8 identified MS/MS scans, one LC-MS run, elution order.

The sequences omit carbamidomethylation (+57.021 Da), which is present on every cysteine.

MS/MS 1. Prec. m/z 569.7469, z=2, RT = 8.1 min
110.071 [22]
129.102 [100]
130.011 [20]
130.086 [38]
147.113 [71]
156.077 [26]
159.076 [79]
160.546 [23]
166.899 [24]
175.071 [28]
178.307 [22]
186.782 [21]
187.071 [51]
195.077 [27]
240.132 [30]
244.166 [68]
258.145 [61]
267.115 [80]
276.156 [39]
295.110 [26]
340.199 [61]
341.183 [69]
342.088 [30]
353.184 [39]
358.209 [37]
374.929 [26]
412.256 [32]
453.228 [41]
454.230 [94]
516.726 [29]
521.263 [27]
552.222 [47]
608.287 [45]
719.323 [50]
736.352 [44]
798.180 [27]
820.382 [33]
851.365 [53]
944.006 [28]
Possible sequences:
#1 DATDQSGSTEK, probability 99%
Monoisotopic mass: 1137.4786 Da
Share of listed intensity explained: 39%
Cleavages seen: 7 of 10
Labelled peaks:
110.071 [22] (unassigned)
129.102 [100] (y1-H2O+)
130.011 [20] (unassigned)
130.086 [38] (y1-NH3+)
147.113 [71] (y1+)
156.077 [26] (unassigned)
159.076 [79] (a2+)
160.546 [23] (unassigned)
166.899 [24] (unassigned)
175.071 [28] (unassigned)
178.307 [22] (unassigned)
186.782 [21] (unassigned)
187.071 [51] (b2+)
195.077 [27] (unassigned)
240.132 [30] (unassigned)
244.166 [68] (unassigned)
258.145 [61] (y2-H2O+)
267.115 [80] (unassigned)
276.156 [39] (y2+)
295.110 [26] (unassigned)
340.199 [61] (unassigned)
341.183 [69] (unassigned)
342.088 [30] (unassigned)
353.184 [39] (unassigned)
358.209 [37] (unassigned)
374.929 [26] (unassigned)
412.256 [32] (unassigned)
453.228 [41] (unassigned)
454.230 [94] (unassigned)
516.726 [29] (unassigned)
521.263 [27] (y5+)
552.222 [47] (unassigned)
608.287 [45] (y6+)
719.323 [50] (y7-NH3+)
736.352 [44] (y7+)
798.180 [27] (unassigned)
820.382 [33] (unassigned)
851.365 [53] (y8+)
944.006 [28] (unassigned)

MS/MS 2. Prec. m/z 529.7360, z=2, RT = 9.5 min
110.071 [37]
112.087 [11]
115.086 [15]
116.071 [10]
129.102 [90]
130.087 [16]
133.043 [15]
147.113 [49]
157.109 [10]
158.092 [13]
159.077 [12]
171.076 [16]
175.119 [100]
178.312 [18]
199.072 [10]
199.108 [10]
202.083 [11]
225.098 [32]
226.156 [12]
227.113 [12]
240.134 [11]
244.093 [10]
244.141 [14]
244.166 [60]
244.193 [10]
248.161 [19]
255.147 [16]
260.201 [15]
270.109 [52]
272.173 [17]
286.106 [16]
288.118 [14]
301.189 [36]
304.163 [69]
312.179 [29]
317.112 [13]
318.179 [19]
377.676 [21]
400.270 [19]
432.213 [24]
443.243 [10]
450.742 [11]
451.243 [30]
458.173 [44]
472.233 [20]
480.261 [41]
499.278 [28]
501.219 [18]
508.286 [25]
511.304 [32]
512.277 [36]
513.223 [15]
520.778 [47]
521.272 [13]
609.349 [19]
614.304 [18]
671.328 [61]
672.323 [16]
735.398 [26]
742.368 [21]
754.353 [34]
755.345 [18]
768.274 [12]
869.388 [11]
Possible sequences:
#1 SGGDAGGGGGPGGR, probability 90%
Monoisotopic mass: 1057.4537 Da
Share of listed intensity explained: 17%
Cleavages seen: 6 of 13
Labelled peaks:
110.071 [37] (unassigned)
112.087 [11] (immonium R-NH3)
115.086 [15] (unassigned)
116.071 [10] (unassigned)
129.102 [90] (unassigned)
130.087 [16] (unassigned)
133.043 [15] (unassigned)
147.113 [49] (unassigned)
157.109 [10] (y1-H2O+)
158.092 [13] (y1-NH3+)
159.077 [12] (unassigned)
171.076 [16] (unassigned)
175.119 [100] (y1+)
178.312 [18] (unassigned)
199.072 [10] (unassigned)
199.108 [10] (unassigned)
202.083 [11] (b3+)
225.098 [32] (unassigned)
226.156 [12] (unassigned)
227.113 [12] (unassigned)
240.134 [11] (unassigned)
244.093 [10] (unassigned)
244.141 [14] (unassigned)
244.166 [60] (unassigned)
244.193 [10] (unassigned)
248.161 [19] (unassigned)
255.147 [16] (unassigned)
260.201 [15] (unassigned)
270.109 [52] (unassigned)
272.173 [17] (unassigned)
286.106 [16] (unassigned)
288.118 [14] (unassigned)
301.189 [36] (unassigned)
304.163 [69] (unassigned)
312.179 [29] (unassigned)
317.112 [13] (b4+)
318.179 [19] (unassigned)
377.676 [21] (unassigned)
400.270 [19] (unassigned)
432.213 [24] (unassigned)
443.243 [10] (y5+)
450.742 [11] (unassigned)
451.243 [30] (unassigned)
458.173 [44] (unassigned)
472.233 [20] (unassigned)
480.261 [41] (unassigned)
499.278 [28] (unassigned)
501.219 [18] (unassigned)
508.286 [25] (unassigned)
511.304 [32] (unassigned)
512.277 [36] (unassigned)
513.223 [15] (unassigned)
520.778 [47] (unassigned)
521.272 [13] (unassigned)
609.349 [19] (unassigned)
614.304 [18] (y8+)
671.328 [61] (y9+)
672.323 [16] (unassigned)
735.398 [26] (unassigned)
742.368 [21] (y10+)
754.353 [34] (unassigned)
755.345 [18] (unassigned)
768.274 [12] (unassigned)
869.388 [11] (unassigned)

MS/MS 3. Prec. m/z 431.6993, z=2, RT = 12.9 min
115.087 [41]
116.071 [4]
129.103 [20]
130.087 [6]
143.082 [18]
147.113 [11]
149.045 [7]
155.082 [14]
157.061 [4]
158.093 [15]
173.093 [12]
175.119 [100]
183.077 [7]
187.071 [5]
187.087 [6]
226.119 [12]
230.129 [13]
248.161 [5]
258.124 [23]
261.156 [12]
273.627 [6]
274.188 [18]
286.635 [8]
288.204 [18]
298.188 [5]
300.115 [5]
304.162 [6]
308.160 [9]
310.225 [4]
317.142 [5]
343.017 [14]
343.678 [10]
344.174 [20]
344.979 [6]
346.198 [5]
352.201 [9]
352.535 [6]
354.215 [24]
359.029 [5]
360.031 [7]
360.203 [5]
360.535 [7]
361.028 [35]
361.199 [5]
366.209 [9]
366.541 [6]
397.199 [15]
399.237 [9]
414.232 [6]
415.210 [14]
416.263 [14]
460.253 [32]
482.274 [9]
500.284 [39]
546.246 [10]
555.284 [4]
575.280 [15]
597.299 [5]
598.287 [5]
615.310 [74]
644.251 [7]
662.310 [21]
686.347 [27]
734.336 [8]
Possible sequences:
#1 EASDGEVR, probability 99%
Monoisotopic mass: 861.3828 Da
Share of listed intensity explained: 24%
Cleavages seen: 5 of 7
Labelled peaks:
115.087 [41] (unassigned)
116.071 [4] (unassigned)
129.103 [20] (unassigned)
130.087 [6] (unassigned)
143.082 [18] (unassigned)
147.113 [11] (unassigned)
149.045 [7] (unassigned)
155.082 [14] (unassigned)
157.061 [4] (unassigned)
158.093 [15] (y1-NH3+)
173.093 [12] (a2+)
175.119 [100] (y1+)
183.077 [7] (b2-H2O+)
187.071 [5] (unassigned)
187.087 [6] (unassigned)
226.119 [12] (unassigned)
230.129 [13] (unassigned)
248.161 [5] (unassigned)
258.124 [23] (unassigned)
261.156 [12] (unassigned)
273.627 [6] (unassigned)
274.188 [18] (y2+)
286.635 [8] (unassigned)
288.204 [18] (unassigned)
298.188 [5] (unassigned)
300.115 [5] (unassigned)
304.162 [6] (unassigned)
308.160 [9] (unassigned)
310.225 [4] (unassigned)
317.142 [5] (unassigned)
343.017 [14] (unassigned)
343.678 [10] (unassigned)
344.174 [20] (unassigned)
344.979 [6] (unassigned)
346.198 [5] (unassigned)
352.201 [9] (unassigned)
352.535 [6] (unassigned)
354.215 [24] (unassigned)
359.029 [5] (unassigned)
360.031 [7] (unassigned)
360.203 [5] (unassigned)
360.535 [7] (unassigned)
361.028 [35] (unassigned)
361.199 [5] (unassigned)
366.209 [9] (unassigned)
366.541 [6] (unassigned)
397.199 [15] (unassigned)
399.237 [9] (unassigned)
414.232 [6] (unassigned)
415.210 [14] (unassigned)
416.263 [14] (unassigned)
460.253 [32] (y4+)
482.274 [9] (unassigned)
500.284 [39] (unassigned)
546.246 [10] (unassigned)
555.284 [4] (unassigned)
575.280 [15] (y5+)
597.299 [5] (unassigned)
598.287 [5] (unassigned)
615.310 [74] (unassigned)
644.251 [7] (unassigned)
662.310 [21] (y6+)
686.347 [27] (unassigned)
734.336 [8] (unassigned)

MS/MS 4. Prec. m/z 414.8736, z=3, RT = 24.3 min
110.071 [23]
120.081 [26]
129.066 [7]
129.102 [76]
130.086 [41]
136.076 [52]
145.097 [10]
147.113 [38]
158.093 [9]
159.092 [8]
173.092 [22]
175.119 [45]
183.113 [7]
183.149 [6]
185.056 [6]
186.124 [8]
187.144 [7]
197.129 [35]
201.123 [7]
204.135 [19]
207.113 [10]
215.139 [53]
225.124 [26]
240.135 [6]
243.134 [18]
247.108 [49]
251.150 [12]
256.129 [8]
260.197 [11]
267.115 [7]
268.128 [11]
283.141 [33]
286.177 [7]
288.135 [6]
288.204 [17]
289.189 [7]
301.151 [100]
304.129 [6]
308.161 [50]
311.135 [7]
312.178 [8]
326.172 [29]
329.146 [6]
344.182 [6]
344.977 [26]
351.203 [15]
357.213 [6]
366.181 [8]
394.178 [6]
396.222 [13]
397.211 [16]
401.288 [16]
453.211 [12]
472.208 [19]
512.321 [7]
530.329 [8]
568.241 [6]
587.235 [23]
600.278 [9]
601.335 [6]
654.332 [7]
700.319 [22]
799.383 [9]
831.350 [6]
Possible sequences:
#1 KEWVLDCHR, probability 90%
Monoisotopic mass: 1241.5975 Da
Share of listed intensity explained: 15%
Cleavages seen: 6 of 8
Labelled peaks:
110.071 [23] (immonium H)
120.081 [26] (unassigned)
129.066 [7] (unassigned)
129.102 [76] (unassigned)
130.086 [41] (unassigned)
136.076 [52] (unassigned)
145.097 [10] (unassigned)
147.113 [38] (unassigned)
158.093 [9] (y1-NH3+)
159.092 [8] (immonium W)
173.092 [22] (unassigned)
175.119 [45] (y1+)
183.113 [7] (unassigned)
183.149 [6] (unassigned)
185.056 [6] (unassigned)
186.124 [8] (unassigned)
187.144 [7] (unassigned)
197.129 [35] (unassigned)
201.123 [7] (unassigned)
204.135 [19] (unassigned)
207.113 [10] (unassigned)
215.139 [53] (unassigned)
225.124 [26] (unassigned)
240.135 [6] (b2-H2O+)
243.134 [18] (unassigned)
247.108 [49] (unassigned)
251.150 [12] (unassigned)
256.129 [8] (unassigned)
260.197 [11] (unassigned)
267.115 [7] (unassigned)
268.128 [11] (unassigned)
283.141 [33] (unassigned)
286.177 [7] (unassigned)
288.135 [6] (unassigned)
288.204 [17] (unassigned)
289.189 [7] (unassigned)
301.151 [100] (unassigned)
304.129 [6] (unassigned)
308.161 [50] (unassigned)
311.135 [7] (unassigned)
312.178 [8] (y2+)
326.172 [29] (unassigned)
329.146 [6] (unassigned)
344.182 [6] (unassigned)
344.977 [26] (unassigned)
351.203 [15] (unassigned)
357.213 [6] (unassigned)
366.181 [8] (unassigned)
394.178 [6] (unassigned)
396.222 [13] (unassigned)
397.211 [16] (unassigned)
401.288 [16] (unassigned)
453.211 [12] (unassigned)
472.208 [19] (y3+)
512.321 [7] (unassigned)
530.329 [8] (unassigned)
568.241 [6] (unassigned)
587.235 [23] (y4+)
600.278 [9] (unassigned)
601.335 [6] (unassigned)
654.332 [7] (unassigned)
700.319 [22] (y5+)
799.383 [9] (y6+)
831.350 [6] (unassigned)

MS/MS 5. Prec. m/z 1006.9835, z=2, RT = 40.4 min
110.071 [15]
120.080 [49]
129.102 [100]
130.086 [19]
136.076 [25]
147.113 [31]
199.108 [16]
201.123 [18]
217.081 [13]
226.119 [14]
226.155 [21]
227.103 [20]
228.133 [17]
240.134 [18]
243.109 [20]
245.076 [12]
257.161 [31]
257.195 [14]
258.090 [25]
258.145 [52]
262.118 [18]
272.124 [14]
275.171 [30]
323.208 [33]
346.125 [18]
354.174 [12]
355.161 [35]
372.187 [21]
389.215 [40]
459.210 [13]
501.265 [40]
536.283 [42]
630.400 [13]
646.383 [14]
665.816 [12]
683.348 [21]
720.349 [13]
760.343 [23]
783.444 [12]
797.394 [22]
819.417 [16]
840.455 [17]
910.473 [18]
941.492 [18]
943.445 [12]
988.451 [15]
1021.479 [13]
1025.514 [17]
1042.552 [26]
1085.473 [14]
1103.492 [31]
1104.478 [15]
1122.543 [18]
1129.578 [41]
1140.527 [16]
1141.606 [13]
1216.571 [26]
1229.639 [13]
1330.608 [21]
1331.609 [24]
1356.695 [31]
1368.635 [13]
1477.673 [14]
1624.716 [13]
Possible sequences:
#1 KKDASDDLDDLNFFNQK, probability 99%
Monoisotopic mass: 2011.9487 Da
Share of listed intensity explained: 56%
Cleavages seen: 12 of 16
Labelled peaks:
110.071 [15] (unassigned)
120.080 [49] (immonium F)
129.102 [100] (y1-H2O+)
130.086 [19] (y1-NH3+)
136.076 [25] (unassigned)
147.113 [31] (y1+)
199.108 [16] (unassigned)
201.123 [18] (unassigned)
217.081 [13] (unassigned)
226.119 [14] (unassigned)
226.155 [21] (unassigned)
227.103 [20] (unassigned)
228.133 [17] (int LN)
240.134 [18] (unassigned)
243.109 [20] (int NQ)
245.076 [12] (unassigned)
257.161 [31] (y2-H2O+)
257.195 [14] (b2+)
258.090 [25] (unassigned)
258.145 [52] (y2-NH3+)
262.118 [18] (int NF)
272.124 [14] (unassigned)
275.171 [30] (y2+)
323.208 [33] (unassigned)
346.125 [18] (unassigned)
354.174 [12] (unassigned)
355.161 [35] (unassigned)
372.187 [21] (y3-NH3+)
389.215 [40] (y3+)
459.210 [13] (unassigned)
501.265 [40] (unassigned)
536.283 [42] (y4+)
630.400 [13] (unassigned)
646.383 [14] (unassigned)
665.816 [12] (b12++)
683.348 [21] (y5+)
720.349 [13] (unassigned)
760.343 [23] (b7+)
783.444 [12] (unassigned)
797.394 [22] (y6+)
819.417 [16] (unassigned)
840.455 [17] (unassigned)
910.473 [18] (y7+)
941.492 [18] (unassigned)
943.445 [12] (unassigned)
988.451 [15] (b9+)
1021.479 [13] (unassigned)
1025.514 [17] (y8+)
1042.552 [26] (unassigned)
1085.473 [14] (b10-H2O+)
1103.492 [31] (b10+)
1104.478 [15] (unassigned)
1122.543 [18] (y9-H2O+)
1129.578 [41] (unassigned)
1140.527 [16] (y9+)
1141.606 [13] (unassigned)
1216.571 [26] (b11+)
1229.639 [13] (unassigned)
1330.608 [21] (b12+)
1331.609 [24] (b12+ M+1)
1356.695 [31] (unassigned)
1368.635 [13] (y11+)
1477.673 [14] (b13+)
1624.716 [13] (y14-NH3+)

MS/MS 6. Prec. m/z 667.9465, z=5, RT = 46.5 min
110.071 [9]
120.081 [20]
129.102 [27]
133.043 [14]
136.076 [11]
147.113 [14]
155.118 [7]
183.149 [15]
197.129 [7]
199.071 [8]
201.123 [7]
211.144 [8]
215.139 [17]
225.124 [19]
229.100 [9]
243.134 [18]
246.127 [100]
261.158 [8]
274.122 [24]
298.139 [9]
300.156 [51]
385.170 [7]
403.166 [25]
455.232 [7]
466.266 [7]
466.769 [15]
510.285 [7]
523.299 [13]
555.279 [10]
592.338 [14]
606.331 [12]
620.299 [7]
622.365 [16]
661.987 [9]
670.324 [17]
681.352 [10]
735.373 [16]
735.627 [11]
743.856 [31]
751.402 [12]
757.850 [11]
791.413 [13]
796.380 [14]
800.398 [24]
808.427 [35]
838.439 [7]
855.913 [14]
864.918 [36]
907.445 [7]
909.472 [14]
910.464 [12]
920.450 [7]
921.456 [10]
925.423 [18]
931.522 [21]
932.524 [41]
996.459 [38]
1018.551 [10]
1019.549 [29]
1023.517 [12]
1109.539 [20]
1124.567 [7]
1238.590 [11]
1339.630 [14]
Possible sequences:
#1 [+42.0106]-SIGVPIKVLHEAEGHIVTCETNTGEVYRGK, probability 90%
Monoisotopic mass: 3334.6980 Da
Share of listed intensity explained: 30%
Cleavages seen: 12 of 29
Labelled peaks:
110.071 [9] (immonium H)
120.081 [20] (unassigned)
129.102 [27] (y1-H2O+)
133.043 [14] (immonium C(cam))
136.076 [11] (immonium Y)
147.113 [14] (y1+)
155.118 [7] (unassigned)
183.149 [15] (unassigned)
197.129 [7] (unassigned)
199.071 [8] (unassigned)
201.123 [7] (unassigned)
211.144 [8] (unassigned)
215.139 [17] (a2+)
225.124 [19] (b2-H2O+)
229.100 [9] (unassigned)
243.134 [18] (b2+)
246.127 [100] (unassigned)
261.158 [8] (unassigned)
274.122 [24] (unassigned)
298.139 [9] (unassigned)
300.156 [51] (b3+)
385.170 [7] (unassigned)
403.166 [25] (unassigned)
455.232 [7] (unassigned)
466.266 [7] (unassigned)
466.769 [15] (unassigned)
510.285 [7] (unassigned)
523.299 [13] (y4+)
555.279 [10] (unassigned)
592.338 [14] (unassigned)
606.331 [12] (unassigned)
620.299 [7] (unassigned)
622.365 [16] (y5+)
661.987 [9] (unassigned)
670.324 [17] (unassigned)
681.352 [10] (unassigned)
735.373 [16] (unassigned)
735.627 [11] (unassigned)
743.856 [31] (unassigned)
751.402 [12] (y6+)
757.850 [11] (y13++)
791.413 [13] (y7-NH3+)
796.380 [14] (y21+++)
800.398 [24] (unassigned)
808.427 [35] (y7+)
838.439 [7] (unassigned)
855.913 [14] (unassigned)
864.918 [36] (unassigned)
907.445 [7] (unassigned)
909.472 [14] (y8+)
910.464 [12] (unassigned)
920.450 [7] (unassigned)
921.456 [10] (unassigned)
925.423 [18] (unassigned)
931.522 [21] (unassigned)
932.524 [41] (unassigned)
996.459 [38] (unassigned)
1018.551 [10] (unassigned)
1019.549 [29] (unassigned)
1023.517 [12] (y9+)
1109.539 [20] (unassigned)
1124.567 [7] (y10+)
1238.590 [11] (unassigned)
1339.630 [14] (unassigned)
Likely also present: CLELFTELAEDKENYK (3+), giving 274.122 b2+, 403.166 b3+, 681.352 y5+, 925.423 y7+, 996.459 y8+, 1109.539 y9+, 1238.590 y10+, 1339.630 y11+

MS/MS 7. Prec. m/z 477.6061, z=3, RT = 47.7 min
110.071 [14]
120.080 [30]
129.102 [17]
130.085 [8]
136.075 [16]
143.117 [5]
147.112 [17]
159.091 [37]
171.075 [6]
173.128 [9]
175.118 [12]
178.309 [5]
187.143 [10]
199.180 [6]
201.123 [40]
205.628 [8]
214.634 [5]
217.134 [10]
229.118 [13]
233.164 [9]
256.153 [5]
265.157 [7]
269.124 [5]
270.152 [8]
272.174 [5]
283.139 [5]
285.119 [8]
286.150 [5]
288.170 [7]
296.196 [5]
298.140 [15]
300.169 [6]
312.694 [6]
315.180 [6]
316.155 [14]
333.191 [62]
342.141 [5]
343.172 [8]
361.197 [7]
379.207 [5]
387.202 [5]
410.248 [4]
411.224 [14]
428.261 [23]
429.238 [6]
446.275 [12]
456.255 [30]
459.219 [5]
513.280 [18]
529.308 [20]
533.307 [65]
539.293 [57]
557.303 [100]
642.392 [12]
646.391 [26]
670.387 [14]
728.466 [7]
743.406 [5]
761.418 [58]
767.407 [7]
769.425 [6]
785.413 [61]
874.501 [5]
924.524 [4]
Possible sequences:
#1 ERGITIDISLWK, probability 99%
Monoisotopic mass: 1429.7929 Da
Share of listed intensity explained: 73%
Cleavages seen: 10 of 11
Labelled peaks:
110.071 [14] (unassigned)
120.080 [30] (unassigned)
129.102 [17] (y1-H2O+)
130.085 [8] (y1-NH3+)
136.075 [16] (unassigned)
143.117 [5] (unassigned)
147.112 [17] (y1+)
159.091 [37] (immonium W)
171.075 [6] (unassigned)
173.128 [9] (int IS-CO)
175.118 [12] (unassigned)
178.309 [5] (unassigned)
187.143 [10] (unassigned)
199.180 [6] (unassigned)
201.123 [40] (int IS)
205.628 [8] (unassigned)
214.634 [5] (unassigned)
217.134 [10] (unassigned)
229.118 [13] (int ID)
233.164 [9] (unassigned)
256.153 [5] (unassigned)
265.157 [7] (unassigned)
269.124 [5] (b2-NH3+)
270.152 [8] (b5-H2O++)
272.174 [5] (int LW-CO)
283.139 [5] (unassigned)
285.119 [8] (unassigned)
286.150 [5] (b2+)
288.170 [7] (unassigned)
296.196 [5] (unassigned)
298.140 [15] (unassigned)
300.169 [6] (int LW)
312.694 [6] (unassigned)
315.180 [6] (a3+)
316.155 [14] (unassigned)
333.191 [62] (y2+)
342.141 [5] (unassigned)
343.172 [8] (b3+)
361.197 [7] (unassigned)
379.207 [5] (unassigned)
387.202 [5] (int SLW)
410.248 [4] (unassigned)
411.224 [14] (unassigned)
428.261 [23] (a4+)
429.238 [6] (y7-NH3++)
446.275 [12] (y3+)
456.255 [30] (b4+)
459.219 [5] (unassigned)
513.280 [18] (unassigned)
529.308 [20] (a5+)
533.307 [65] (y4+)
539.293 [57] (b5-H2O+)
557.303 [100] (b5+)
642.392 [12] (a6+)
646.391 [26] (y5+)
670.387 [14] (b6+)
728.466 [7] (unassigned)
743.406 [5] (y6-H2O+)
761.418 [58] (y6+)
767.407 [7] (b7-H2O+)
769.425 [6] (unassigned)
785.413 [61] (b7+)
874.501 [5] (y7+)
924.524 [4] (unassigned)

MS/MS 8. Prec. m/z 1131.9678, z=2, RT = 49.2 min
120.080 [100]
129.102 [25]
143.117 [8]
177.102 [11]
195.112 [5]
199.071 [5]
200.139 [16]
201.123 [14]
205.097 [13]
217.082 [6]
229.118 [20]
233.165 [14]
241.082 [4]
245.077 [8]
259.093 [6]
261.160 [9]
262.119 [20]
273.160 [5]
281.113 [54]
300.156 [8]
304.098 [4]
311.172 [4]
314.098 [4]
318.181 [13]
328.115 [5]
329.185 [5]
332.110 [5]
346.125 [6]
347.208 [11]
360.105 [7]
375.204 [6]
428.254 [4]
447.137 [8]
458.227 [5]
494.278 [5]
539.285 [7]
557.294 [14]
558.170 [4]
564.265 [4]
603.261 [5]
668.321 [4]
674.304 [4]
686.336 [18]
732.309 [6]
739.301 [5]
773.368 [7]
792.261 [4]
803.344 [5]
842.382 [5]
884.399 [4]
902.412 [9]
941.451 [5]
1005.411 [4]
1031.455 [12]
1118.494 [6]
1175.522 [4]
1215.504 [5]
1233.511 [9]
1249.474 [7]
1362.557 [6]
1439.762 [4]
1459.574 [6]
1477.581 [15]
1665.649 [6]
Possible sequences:
#1 VEAKEESEESDEDMGFGLFD, probability 99%
Monoisotopic mass: 2261.9158 Da
Share of listed intensity explained: 81%
Cleavages seen: 14 of 19
Labelled peaks:
120.080 [100] (immonium F)
129.102 [25] (unassigned)
143.117 [8] (unassigned)
177.102 [11] (int GF-CO)
195.112 [5] (unassigned)
199.071 [5] (int ES-H2O)
200.139 [16] (int AK)
201.123 [14] (a2+)
205.097 [13] (int GF)
217.082 [6] (int ES)
229.118 [20] (b2+)
233.165 [14] (int LF-CO)
241.082 [4] (int EE-H2O)
245.077 [8] (int DE)
259.093 [6] (int EE)
261.160 [9] (int LF)
262.119 [20] (int GFG)
273.160 [5] (unassigned)
281.113 [54] (y2+)
300.156 [8] (b3+)
304.098 [4] (int DMG)
311.172 [4] (int EAK-H2O)
314.098 [4] (int ESD-H2O)
318.181 [13] (int FGL)
328.115 [5] (int EES-H2O)
329.185 [5] (int EAK)
332.110 [5] (int ESD)
346.125 [6] (int EES)
347.208 [11] (unassigned)
360.105 [7] (int DED)
375.204 [6] (int GFGL)
428.254 [4] (b4+)
447.137 [8] (int SDED)
458.227 [5] (int EAKE)
494.278 [5] (unassigned)
539.285 [7] (b5-H2O+)
557.294 [14] (b5+)
558.170 [4] (unassigned)
564.265 [4] (unassigned)
603.261 [5] (unassigned)
668.321 [4] (b6-H2O+)
674.304 [4] (unassigned)
686.336 [18] (b6+)
732.309 [6] (unassigned)
739.301 [5] (b13++)
773.368 [7] (b7+)
792.261 [4] (unassigned)
803.344 [5] (unassigned)
842.382 [5] (unassigned)
884.399 [4] (b8-H2O+)
902.412 [9] (b8+)
941.451 [5] (unassigned)
1005.411 [4] (unassigned)
1031.455 [12] (b9+)
1118.494 [6] (b10+)
1175.522 [4] (unassigned)
1215.504 [5] (b11-H2O+)
1233.511 [9] (b11+)
1249.474 [7] (unassigned)
1362.557 [6] (b12+)
1439.762 [4] (unassigned)
1459.574 [6] (b13-H2O+)
1477.581 [15] (b13+)
1665.649 [6] (b15+)

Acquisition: Material from Homo sapiens was analysed. Sample conditions: strain: HEK293T; material: cells; genotype: overexpression of Flag-tagged Amuc_2172; treatment: bait: Flag-Amuc_2172; extract: anti-Flag immunoprecipitation. Enzyme: trypsin. Instrument: Orbitrap Fusion Lumos (fragmentation by HCD).